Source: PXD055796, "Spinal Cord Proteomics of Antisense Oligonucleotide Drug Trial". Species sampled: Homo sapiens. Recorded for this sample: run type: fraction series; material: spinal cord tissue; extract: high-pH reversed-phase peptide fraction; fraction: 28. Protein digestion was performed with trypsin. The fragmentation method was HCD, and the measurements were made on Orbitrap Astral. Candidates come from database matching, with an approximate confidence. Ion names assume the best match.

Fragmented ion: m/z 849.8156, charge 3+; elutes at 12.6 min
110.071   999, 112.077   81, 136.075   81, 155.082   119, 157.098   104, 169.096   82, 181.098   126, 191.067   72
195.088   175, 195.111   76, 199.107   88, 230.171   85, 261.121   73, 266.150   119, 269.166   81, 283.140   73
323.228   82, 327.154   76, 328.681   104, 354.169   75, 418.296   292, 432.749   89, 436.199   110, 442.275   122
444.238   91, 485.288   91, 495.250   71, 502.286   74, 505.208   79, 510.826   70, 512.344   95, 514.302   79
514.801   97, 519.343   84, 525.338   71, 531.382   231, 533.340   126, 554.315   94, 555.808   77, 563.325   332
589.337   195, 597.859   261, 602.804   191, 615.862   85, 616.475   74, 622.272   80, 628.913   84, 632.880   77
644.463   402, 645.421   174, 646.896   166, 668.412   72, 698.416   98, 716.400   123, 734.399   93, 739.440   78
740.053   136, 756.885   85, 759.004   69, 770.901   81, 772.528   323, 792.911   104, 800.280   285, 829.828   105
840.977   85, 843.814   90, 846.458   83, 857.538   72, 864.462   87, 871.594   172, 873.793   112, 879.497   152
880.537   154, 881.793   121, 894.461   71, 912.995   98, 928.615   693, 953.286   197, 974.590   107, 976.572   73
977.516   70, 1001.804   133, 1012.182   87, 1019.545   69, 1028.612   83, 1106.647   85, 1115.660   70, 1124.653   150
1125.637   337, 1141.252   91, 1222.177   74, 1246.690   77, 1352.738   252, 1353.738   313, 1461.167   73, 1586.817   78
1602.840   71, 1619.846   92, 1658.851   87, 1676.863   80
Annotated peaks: imm. H = 110.071, b1+ = 418.296, y10++ = 514.302, y10++ M+1 = 514.801, b2+ = 531.382, b7++ = 533.340, y11-NH3++ = 554.315, b8++ = 597.859, a3+ = 616.475, b3+ = 644.463, y7+ = 716.400, b4+ = 772.528, precursor-NH3+++ = 843.814, b5+ = 871.594, b6+ = 928.615, y11-H2O+ = 1106.647, y11+ = 1124.653, y13+ = 1352.738, y13+ M+1 = 1353.738, y16-NH3+ = 1658.851
Shortlist:
1. [TMTpro]-LLIQVGHEPMPPTLGTNVLGR at M+1 (high)
Chemical formula: C108[13C]7H193N29[15N]2O31S | Share of listed intensity explained: 37% | From protein: Mitochondrial carrier homolog 1 (MTCH1, Q9NZJ7) | Location: 104-124 | Protein's organism: Homo sapiens | Observed mass: 2546.425 Da (M+1 peak) | Residues the ladder does not order: P9-M10, P12-L14, G15-R21